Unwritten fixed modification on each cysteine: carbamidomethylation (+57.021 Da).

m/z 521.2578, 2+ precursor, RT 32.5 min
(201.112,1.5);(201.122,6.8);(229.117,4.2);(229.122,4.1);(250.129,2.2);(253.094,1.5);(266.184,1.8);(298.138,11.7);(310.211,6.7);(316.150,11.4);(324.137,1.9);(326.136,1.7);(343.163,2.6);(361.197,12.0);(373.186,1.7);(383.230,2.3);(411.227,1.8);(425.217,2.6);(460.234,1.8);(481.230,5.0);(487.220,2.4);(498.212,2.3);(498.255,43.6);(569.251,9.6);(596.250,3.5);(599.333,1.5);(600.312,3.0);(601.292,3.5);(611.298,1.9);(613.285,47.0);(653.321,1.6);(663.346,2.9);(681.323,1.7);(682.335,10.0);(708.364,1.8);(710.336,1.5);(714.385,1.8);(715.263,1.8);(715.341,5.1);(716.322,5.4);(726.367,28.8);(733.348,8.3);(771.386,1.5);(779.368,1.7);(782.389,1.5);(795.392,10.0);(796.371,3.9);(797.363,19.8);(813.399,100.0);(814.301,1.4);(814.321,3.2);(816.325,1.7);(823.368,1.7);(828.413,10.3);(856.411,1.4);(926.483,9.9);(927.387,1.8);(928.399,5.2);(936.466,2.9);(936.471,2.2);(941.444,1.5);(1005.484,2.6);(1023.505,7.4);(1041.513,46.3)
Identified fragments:
813.399	y6
613.285	y4
1041.513	precursor
498.255	y3
726.367	y5
361.197	y2
298.138	b3-H2O
316.150	b3
795.392	y6-H2O
926.483	y7
201.122	a2
481.230	y3-NH3
229.117	b2
796.371	y6-NH3
596.250	y4-NH3
411.227	b4-H2O
708.364	y5-H2O
681.323	b6
653.321	a6
253.094	int(DH)
Ranking:
1) DLSLDHWR 0.99
Chemical formula: C46H68N14O14
Theoretical neutral mass: 1040.5039 Da
Bond coverage: 6 of 7
Protein match: D-xylose 1-dehydrogenase (CCNA_03279, A0A0H3CBY5)
Location: 103-110
Taxon: Caulobacter vibrioides
Neutral mass: 1040.501 Da
Stretches of unproven order: W7-R8
Probable co-eluting peptide: LMDLACYR/2 at m/z 521.25, with y3 498.212, y4 569.251, y5 682.335, y6 797.363, y7 928.399

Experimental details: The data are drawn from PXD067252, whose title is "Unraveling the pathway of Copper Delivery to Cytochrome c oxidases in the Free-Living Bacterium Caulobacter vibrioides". Source species: Caulobacter vibrioides NA1000. Experimental condition: strain: NA1000; material: whole cells. Peptides were produced with trypsin as the protease. The mass spectrometer used for acquisition was timsTOF Pro.